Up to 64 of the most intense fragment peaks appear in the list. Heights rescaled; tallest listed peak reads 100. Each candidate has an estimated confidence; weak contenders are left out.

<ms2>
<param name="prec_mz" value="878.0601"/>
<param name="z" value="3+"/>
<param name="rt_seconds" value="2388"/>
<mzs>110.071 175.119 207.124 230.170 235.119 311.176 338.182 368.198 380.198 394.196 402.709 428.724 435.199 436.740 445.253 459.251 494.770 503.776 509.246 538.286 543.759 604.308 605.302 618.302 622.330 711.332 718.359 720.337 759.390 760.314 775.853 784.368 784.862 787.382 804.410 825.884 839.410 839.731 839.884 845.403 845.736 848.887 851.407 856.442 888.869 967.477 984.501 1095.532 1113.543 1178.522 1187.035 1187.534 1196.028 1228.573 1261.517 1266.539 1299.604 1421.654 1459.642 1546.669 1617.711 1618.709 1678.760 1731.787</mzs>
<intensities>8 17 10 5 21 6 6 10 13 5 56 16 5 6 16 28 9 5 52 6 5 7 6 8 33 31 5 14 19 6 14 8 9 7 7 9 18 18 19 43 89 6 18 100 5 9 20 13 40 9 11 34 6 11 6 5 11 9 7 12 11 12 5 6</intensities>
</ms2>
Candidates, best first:
1. [TMTpro]-C[Carbamidomethyl]RNS[Phospho]IASC[Carbamidomethyl]ADEQPHIGNYR [99%]
Chemical formula: C98[13C]7H168N33[15N]2O38PS2 | Precursor mass error: -2.3 ppm | Intensity explained: 80% | Cleavages seen: 15 of 18 | Protein match: MAP/microtubule affinity-regulating kinase 3 (MARK3, P27448) | Protein positions: 39-57
Peak labels: 110.071 (immonium H), 175.119 (y1), 207.124 (internal PH-CO), 235.119 (internal PH), 311.176 (b2(2+)), 338.182 (y2), 368.198 (b3(2+)), 380.198 (y6(2+)), 402.709 (b4-H3PO4(2+)), 428.724 (y7(2+)), 435.199 (y3-NH3), 459.251 (b5-H3PO4(2+)), 494.770 (b6-H3PO4(2+)), 509.246 (y4), 538.286 (b7-H3PO4(2+)), 543.759 (b6(2+)), 605.302 (y5-NH3), 618.302 (b8-H3PO4(2+)), 622.330 (y5), 711.332 (b10-H3PO4(2+)), 718.359 (b3-NH3), 759.390 (y6), 760.314 (b10(2+)), 775.853 (b11-H3PO4(2+)), 804.410 (b4-H3PO4), 839.410 (y7-NH3), 839.884 (b12-H3PO4(2+)), 845.403 (prec-H3PO4(3+)), 845.736 (prec-H3PO4(3+) M+1), 856.442 (y7), 888.869 (b12(2+)), 967.477 (y8-NH3), 984.501 (y8), 1095.532 (y9-H2O), 1113.543 (y9), 1228.573 (y10), 1299.604 (y11), 1421.654 (b10-H3PO4), 1459.642 (y12), 1546.669 (y13), 1617.711 (y14), 1618.709 (y14 M+1), 1678.760 (b12-H3PO4)

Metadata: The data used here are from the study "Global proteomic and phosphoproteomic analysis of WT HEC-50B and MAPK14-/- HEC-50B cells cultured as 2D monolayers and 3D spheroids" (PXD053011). Source species: Homo sapiens. CSK lysis, reduction/alkylation, LysC/trypsin digestion, TMTpro 16plex labelling, pooling, high pH reversed-phase fractionation, Fe-NTA phosphopeptide enrichment; nanoLC on Aurora C18, 100 min gradient, Orbitrap Exploris 480 turboTMTpro, HCD. Experimental condition: strain: HEC-50B; material: cells; time: 12 days culture; extract: phosphopeptides (Fe-NTA enrichment); mixed conditions: wild type and MAPK14 knockout, 2D monolayer and 3D spheroid; fraction: 1. Protease used: trypsin. How were the spectra acquired? On Orbitrap Exploris 480, using HCD.